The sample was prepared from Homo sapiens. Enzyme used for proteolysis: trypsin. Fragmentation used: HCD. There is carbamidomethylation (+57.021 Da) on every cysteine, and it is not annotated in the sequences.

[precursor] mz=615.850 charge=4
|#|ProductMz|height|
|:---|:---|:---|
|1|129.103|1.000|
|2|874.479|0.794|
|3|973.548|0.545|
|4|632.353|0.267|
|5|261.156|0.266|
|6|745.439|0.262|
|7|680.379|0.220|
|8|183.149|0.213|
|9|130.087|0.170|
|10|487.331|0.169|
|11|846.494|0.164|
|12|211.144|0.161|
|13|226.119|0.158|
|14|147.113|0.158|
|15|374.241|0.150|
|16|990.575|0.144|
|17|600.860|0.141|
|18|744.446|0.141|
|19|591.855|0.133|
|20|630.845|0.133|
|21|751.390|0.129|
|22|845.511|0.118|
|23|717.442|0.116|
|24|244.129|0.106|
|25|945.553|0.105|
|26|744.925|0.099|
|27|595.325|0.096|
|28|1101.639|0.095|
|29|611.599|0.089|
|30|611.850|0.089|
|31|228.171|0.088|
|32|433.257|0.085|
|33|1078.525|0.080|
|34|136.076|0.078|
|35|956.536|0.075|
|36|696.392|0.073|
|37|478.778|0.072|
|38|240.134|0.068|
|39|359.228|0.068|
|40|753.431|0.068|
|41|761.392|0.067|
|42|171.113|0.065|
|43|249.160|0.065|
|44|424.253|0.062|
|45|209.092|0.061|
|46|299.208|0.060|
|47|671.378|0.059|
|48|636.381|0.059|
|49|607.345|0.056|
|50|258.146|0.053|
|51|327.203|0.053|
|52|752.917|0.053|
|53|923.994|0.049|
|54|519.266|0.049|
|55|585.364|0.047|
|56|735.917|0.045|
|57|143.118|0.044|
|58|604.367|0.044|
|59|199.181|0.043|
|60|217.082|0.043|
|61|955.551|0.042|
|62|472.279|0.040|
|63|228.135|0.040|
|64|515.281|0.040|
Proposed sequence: LYRAQLEVKVASEQTEKLLNK
Confidence in the match: 99%
Formula: C109H186N30O34
Theoretical neutral mass: 2459.3748 Da
Bonds covered: 12 of 20
From protein: Pleckstrin homology domain-containing family O member 2 (PLEKHO2, Q8TD55)
Protein's organism: Homo sapiens
Residues the ladder does not order: L1-R3, A4-Q5, S12-Q14, T15-L18
Fragment annotation: y1 at 147.113; y2 at 261.156; y3 at 374.241; y7 at 845.511; y10^2 at 595.325; y11^2 at 630.845; y12^2 at 680.379; b3 at 433.257; b5 at 632.353; b6 at 745.439; b7 at 874.479; b8 at 973.548; b9 at 1101.639; b10^2 at 600.860; b11^2 at 636.381; b18^3 at 696.392; y1-H2O at 129.103; y1-NH3 at 130.087; y2-NH3 at 244.129; y8-NH3^2 at 478.778; y13-NH3^2 at 735.917; b10-H2O^2 at 591.855; b12-NH3^2 at 671.378; a2 at 249.160; a6 at 717.442; a8 at 945.553; precursor-NH3^4 at 611.599; internal VA-CO at 143.118; internal VA at 171.113; internal SE at 217.082; internal LN at 228.135; internal VK at 228.171; internal EK-H2O at 240.134; internal EK at 258.146; internal KVA at 299.208; internal TEKL at 472.279; internal YRAQ at 519.266; imm. Y at 136.076; precursor-NH3^4 13C at 611.850